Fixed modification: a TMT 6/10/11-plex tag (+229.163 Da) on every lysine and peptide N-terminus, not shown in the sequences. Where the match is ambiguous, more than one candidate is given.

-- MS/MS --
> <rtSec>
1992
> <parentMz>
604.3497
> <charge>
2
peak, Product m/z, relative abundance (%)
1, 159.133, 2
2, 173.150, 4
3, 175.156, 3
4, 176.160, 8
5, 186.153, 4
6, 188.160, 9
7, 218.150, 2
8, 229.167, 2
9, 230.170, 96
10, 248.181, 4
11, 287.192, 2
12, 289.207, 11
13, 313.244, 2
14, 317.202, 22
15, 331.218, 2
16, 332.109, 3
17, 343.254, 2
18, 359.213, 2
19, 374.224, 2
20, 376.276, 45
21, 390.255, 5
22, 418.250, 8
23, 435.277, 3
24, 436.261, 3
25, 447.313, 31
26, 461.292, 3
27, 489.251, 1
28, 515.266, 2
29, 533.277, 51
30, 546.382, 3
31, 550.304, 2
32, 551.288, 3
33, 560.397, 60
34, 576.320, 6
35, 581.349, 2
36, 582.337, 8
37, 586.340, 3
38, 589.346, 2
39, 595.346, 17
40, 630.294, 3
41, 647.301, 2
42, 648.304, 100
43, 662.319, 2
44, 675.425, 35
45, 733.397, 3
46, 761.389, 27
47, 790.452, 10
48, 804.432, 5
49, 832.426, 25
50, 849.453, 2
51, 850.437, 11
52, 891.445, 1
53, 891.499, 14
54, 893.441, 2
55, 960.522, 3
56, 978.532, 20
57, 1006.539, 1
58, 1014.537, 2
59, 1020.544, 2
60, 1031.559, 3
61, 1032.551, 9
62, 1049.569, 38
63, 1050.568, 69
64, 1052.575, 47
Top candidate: STDDLAK (0.99)
PTMs: only the fixed ones; Molecular formula: C46[13C]8H92N10[15N]2O18; Precursor error: -1.1 ppm; Cleavages seen: 6 of 6; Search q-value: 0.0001; Source protein: Sarcomere length short, isoform B (sals, Q9VGN4); Protein positions: 299-305; Order not fixed by the main ion series: none
Assignments:
mz,ion
230.170,cleaved tag
289.207,a1
317.202,b1
332.109,internal TDD
376.276,y1
390.255,a2
418.250,b2
447.313,y2
515.266,b3-H2O
533.277,b3
560.397,y3
595.346,precursor-H2O 2+
630.294,b4-H2O
648.304,b4
675.425,y4
733.397,a5
761.389,b5
790.452,y5
804.432,a6
832.426,b6
891.499,y6

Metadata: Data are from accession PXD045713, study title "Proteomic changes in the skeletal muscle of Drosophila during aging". The sample originates from Drosophila melanogaster. Experimental condition: run type: fraction series; strain: w1118; material: thorax (skeletal muscle), male; mixed conditions: age 1 week and 8 weeks; fraction: 6. Proteins were cut into peptides with trypsin. Peptides were fragmented with HCD and the spectra were recorded on Orbitrap Fusion.